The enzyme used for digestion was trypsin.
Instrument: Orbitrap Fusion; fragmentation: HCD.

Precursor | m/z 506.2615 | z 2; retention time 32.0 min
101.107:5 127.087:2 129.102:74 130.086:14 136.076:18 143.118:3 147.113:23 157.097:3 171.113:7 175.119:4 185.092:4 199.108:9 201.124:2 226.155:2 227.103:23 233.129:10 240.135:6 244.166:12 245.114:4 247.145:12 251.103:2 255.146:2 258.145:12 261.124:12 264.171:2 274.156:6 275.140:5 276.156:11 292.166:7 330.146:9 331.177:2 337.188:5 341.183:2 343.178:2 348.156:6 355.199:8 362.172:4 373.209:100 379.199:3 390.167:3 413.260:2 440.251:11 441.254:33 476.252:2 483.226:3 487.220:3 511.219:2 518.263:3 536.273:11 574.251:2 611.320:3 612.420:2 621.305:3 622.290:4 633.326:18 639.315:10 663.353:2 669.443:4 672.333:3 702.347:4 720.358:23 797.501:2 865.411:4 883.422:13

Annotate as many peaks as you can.
147.113 (y1 +K); 276.156 (y2 +E); 373.209 (y3 +P); 536.273 (y4 +Y); 633.326 (y5 +P); 720.358 (y6 +S); 883.422 (y7 +Y); 292.166 (b2 +KY); 379.199 (b3 +S); 476.252 (b4 +P); 639.315 (b5 +Y); 865.411 (b7 +PE); 129.102 (y1-H2O); 130.086 (y1-NH3); 258.145 (y2-H2O); 355.199 (y3-H2O); 518.263 (y4-H2O); 702.347 (y6-H2O); 274.156 (b2-H2O); 275.140 (b2-NH3); 362.172 (b3-NH3); 621.305 (b5-H2O); 622.290 (b5-NH3); 101.107 (a1); 264.171 (a2); 611.320 (a5); 157.097 (internal-SP-CO); 185.092 (internal-SP); 199.108 (internal-PE-CO); 227.103 (internal-PE); 233.129 (internal-PY-CO); 251.103 (internal-YS); 261.124 (internal-PY); 330.146 (internal-YSP-H2O); 348.156 (internal-YSP); 390.167 (internal-YPE); 487.220 (internal-PYPE); 511.219 (internal-YSPY); 136.076 (Imm-Y)

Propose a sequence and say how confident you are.
  KYSPYPEK (confident)

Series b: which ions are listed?
b2, b3, b4, b5 and b7.

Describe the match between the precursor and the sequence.
The expected m/z is 506.2609, making the error +1.1 ppm.

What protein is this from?
Pyridoxal phosphate homeostasis protein (HMPREF0397_0206, D5RAH1), residues 16 to 23.

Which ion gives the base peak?
Ion y3 is the peak at m/z 373.209: the last 3 residues (PEK), charge 1+.